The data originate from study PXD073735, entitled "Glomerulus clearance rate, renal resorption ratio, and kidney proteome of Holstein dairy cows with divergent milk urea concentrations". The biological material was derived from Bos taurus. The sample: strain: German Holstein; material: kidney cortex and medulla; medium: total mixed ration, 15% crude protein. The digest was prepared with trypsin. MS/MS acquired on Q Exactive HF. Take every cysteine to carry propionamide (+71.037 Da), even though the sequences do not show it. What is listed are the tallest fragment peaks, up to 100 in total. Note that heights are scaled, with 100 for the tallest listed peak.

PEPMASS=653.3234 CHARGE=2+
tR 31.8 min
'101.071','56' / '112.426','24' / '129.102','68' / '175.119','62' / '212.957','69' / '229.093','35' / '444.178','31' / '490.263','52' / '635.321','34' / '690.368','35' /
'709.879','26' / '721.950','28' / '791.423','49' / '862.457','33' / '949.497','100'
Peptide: NNQSATSISLDR 99%
Theoretical neutral mass: 1304.6321 Da; Backbone bonds with an ion: 7 of 11; Taxon: Bos taurus; Residues whose order the peaks leave open: S7-I8, S9-D11
Ion assignments: 101.071 (imm Q) | 175.119 (y1) | 229.093 (b2) | 444.178 (b4) | 490.263 (y4) | 690.368 (y6) | 791.423 (y7) | 862.457 (y8) | 949.497 (y9)